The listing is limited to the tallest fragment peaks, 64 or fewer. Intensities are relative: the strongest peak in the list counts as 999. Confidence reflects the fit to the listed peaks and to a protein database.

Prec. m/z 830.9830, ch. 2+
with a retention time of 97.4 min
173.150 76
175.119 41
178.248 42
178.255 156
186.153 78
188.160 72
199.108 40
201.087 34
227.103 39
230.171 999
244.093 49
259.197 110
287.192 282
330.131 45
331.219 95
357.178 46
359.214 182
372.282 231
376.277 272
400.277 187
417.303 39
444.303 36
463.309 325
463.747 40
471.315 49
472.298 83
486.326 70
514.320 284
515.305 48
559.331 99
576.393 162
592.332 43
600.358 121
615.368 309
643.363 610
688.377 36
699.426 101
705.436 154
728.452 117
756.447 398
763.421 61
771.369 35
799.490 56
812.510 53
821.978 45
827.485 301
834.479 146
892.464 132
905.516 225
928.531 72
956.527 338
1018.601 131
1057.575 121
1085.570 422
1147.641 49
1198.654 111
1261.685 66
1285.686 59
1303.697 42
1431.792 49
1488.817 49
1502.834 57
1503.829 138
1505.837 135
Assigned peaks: 376.28: y1+ +K[+229.1629] | 463.31: y2+ +S | 576.39: y3+ +I | 705.44: y4+ +E | 834.48: y5+ +E | 905.52: y6+ +A | 1018.60: y7+ +L | 1147.64: y8+ +E | 1261.69: y9+ +N | 287.19: b1+ +[+229.1629]-G | 400.28: b2+ +L | 514.32: b3+ +N | 643.36: b4+ +E | 756.45: b5+ +L | 827.49: b6+ +A | 956.53: b7+ +E | 1085.57: b8+ +E | 1198.65: b9+ +I | 1285.69: b10+ +S | 259.20: a1+ | 372.28: a2+ | 486.33: a3+ | 615.37: a4+ | 728.45: a5+ | 799.49: a6+ | 928.53: a7+ | 1057.58: a8+ | 821.98: precursor-H2O++ | 201.09: int AE | 244.09: int NE | 330.13: int AEE | 357.18: int LNE | 230.17: cleaved tag
Call: [+229.1629]-GLNELAEEISK[+229.1629]
Estimated probability: 0.99
Could also be: none found
Mods: a TMT 6/10/11-plex tag on the N-terminus and a TMT 6/10/11-plex tag on K11
Elemental formula: C67[13C]8H127N15[15N]2O24
Calculated mass: 1659.9449 Da
Precursor error: +3.9 ppm
Backbone bonds with an ion: 10 of 10
Protein: Uncharacterized protein (Dhaf_4385, B8FVI8)
Location: 94-104

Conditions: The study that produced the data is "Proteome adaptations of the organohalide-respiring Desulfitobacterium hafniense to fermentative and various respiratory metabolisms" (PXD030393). The sample analysed here came from Desulfitobacterium hafniense DCB-2. The proteins underwent trypsin digestion. Note that the data were acquired on Orbitrap Fusion Lumos with HCD fragmentation.